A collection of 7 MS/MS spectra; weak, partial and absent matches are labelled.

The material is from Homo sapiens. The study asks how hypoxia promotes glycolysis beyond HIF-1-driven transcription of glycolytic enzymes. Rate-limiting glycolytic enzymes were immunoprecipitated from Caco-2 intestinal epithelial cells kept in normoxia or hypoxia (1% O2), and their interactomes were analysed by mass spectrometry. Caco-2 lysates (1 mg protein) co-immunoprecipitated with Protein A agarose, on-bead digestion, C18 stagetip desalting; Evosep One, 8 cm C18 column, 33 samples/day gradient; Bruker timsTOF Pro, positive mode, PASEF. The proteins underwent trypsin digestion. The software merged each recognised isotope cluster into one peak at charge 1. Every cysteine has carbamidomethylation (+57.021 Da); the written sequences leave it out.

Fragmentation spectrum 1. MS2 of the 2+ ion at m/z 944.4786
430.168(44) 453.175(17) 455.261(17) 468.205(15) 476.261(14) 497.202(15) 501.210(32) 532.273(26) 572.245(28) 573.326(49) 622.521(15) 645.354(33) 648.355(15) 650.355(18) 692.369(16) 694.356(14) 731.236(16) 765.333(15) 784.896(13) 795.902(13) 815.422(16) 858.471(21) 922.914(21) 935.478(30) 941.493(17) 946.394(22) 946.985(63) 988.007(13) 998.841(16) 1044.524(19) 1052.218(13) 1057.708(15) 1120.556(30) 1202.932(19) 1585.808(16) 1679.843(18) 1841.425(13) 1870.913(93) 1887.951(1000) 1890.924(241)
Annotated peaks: 573.326: y_5 | 430.168: b_3 +NEW | 501.210: b_4 +A | 572.245: b_5 +A | 650.355: y_12-NH3 2+ | 935.478: precursor-H2O 2+ | 1887.951: precursor
Peptide call: NEWAAQTTDGKLPEVTK (70%); else other (30%)
Observed mass: 1886.943 Da

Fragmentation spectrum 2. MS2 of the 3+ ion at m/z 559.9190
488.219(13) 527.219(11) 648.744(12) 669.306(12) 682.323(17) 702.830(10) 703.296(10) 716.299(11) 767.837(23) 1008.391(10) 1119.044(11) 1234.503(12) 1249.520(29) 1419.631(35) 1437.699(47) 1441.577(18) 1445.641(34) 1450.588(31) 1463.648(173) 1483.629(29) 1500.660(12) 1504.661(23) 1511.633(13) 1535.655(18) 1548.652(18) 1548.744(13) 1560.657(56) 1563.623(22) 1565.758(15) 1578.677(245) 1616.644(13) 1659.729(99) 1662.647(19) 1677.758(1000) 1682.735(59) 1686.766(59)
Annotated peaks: 1249.520: y_10 | 1463.648: y_12 +TI | 1578.677: y_13 +D | 1445.641: y_12-H2O | 1560.657: y_13-H2O | 1677.758: precursor
Peptide call: VDTILEFSQNMNTK plus a calcium ion in place of two protons (+37.947 Da), site not determined (25%); else other (75%)
Observed mass: 1676.735 Da

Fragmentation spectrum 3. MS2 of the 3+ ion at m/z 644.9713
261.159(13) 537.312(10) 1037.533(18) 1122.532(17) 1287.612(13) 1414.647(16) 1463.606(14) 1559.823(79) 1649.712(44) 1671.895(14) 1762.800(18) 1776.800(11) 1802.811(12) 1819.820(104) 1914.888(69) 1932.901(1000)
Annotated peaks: 1463.606: y_12 | 1649.712: y_14 +SV | 1762.800: y_15 +L | 1819.820: y_16 +G | 1122.532: b_11 | 1414.647: b_13 +YE | 1802.811: y_16-NH3 | 1932.901: precursor
Peptide call: IGLSVSEVIEGYEIACR with a calcium ion in place of two protons (+37.947 Da) (unlocalised) (40%); else other (60%)
Observed mass: 1931.892 Da

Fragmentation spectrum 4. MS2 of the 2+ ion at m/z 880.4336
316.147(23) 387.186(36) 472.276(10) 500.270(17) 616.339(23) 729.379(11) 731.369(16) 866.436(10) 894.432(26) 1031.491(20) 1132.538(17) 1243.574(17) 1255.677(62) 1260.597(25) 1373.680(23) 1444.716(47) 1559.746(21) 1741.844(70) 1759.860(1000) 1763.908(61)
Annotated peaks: 616.339: y_5 | 731.369: y_6 +D | 894.432: y_7 +Y | 1031.491: y_8 +H | 1132.538: y_9 +T | 1260.597: y_10 +Q | 1373.680: y_11 +L | 1444.716: y_12 +A | 1559.746: y_13 +D | 316.147: b_3 +SLD | 387.186: b_4 +A | 500.270: b_5 +L | 729.379: b_7 +QT | 866.436: b_8 +H | 1243.574: y_10-NH3 | 472.276: a_5 | 1759.860: precursor
Peptide call: SLDALQTHYDELQAR (99%)
Modified residues: none
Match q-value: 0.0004
Observed mass: 1758.853 Da
Order taken from the database: S1-L2, E11-R15

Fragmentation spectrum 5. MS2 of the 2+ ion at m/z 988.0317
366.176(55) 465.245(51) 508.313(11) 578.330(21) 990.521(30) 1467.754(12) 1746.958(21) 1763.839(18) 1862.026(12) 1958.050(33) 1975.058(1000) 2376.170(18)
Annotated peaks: 508.313: y_4 | 1746.958: y_15 | 366.176: b_3 +DIH | 465.245: b_4 +V | 578.330: b_5 +L | 1467.754: b_13 | 1975.058: precursor
Peptide call: DIHVLKQDGQFSVLFTK (90%)
Modified residues: none
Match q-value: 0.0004
Observed mass: 1974.049 Da
Order taken from the database: D1-I2, K6-V13, L14-K17

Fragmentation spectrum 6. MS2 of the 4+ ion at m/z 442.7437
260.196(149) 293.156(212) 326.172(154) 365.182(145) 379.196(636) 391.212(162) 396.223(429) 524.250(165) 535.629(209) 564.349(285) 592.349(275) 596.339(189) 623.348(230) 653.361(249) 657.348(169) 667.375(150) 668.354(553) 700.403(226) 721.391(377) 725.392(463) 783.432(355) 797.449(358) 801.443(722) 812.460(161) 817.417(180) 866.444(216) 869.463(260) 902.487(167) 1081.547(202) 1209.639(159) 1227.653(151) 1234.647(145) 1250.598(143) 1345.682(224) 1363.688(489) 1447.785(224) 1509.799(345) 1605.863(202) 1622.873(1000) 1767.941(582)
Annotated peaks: 396.223: b_4 | 623.348: b_6 +VQ | 379.196: b_4-NH3 | 866.444: b_8-H2O
Peptide call: APLNVQFNSPLPGDAVK isolated at M+1 (25%); else other (75%)
Observed mass: 1766.946 Da (M+1 peak)

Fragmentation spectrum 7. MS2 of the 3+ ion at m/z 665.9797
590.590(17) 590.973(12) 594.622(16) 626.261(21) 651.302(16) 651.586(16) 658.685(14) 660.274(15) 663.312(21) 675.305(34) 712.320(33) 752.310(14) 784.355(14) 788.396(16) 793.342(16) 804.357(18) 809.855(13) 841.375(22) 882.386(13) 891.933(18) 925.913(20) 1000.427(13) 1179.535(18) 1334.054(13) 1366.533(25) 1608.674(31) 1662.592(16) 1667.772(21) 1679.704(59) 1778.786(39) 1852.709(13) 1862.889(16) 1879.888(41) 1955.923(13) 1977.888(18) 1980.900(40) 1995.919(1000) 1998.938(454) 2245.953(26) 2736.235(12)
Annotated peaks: 784.355: y_15 2+ | 1366.533: b_13 | 1608.674: b_15 +LE | 1679.704: b_16 +A | 1778.786: b_17 +V | 626.261: y_12-H2O 2+ | 1862.889: y_18-H2O | 1995.919: precursor
Peptide call: DTLVQGLNEAGDDLEAVAK + a calcium ion in place of two protons (+37.947 Da) (site open) (30%); else DHSSSRRGGFDRPSYDR isolated at M+1 (10%); else other (60%)
Observed mass: 1994.917 Da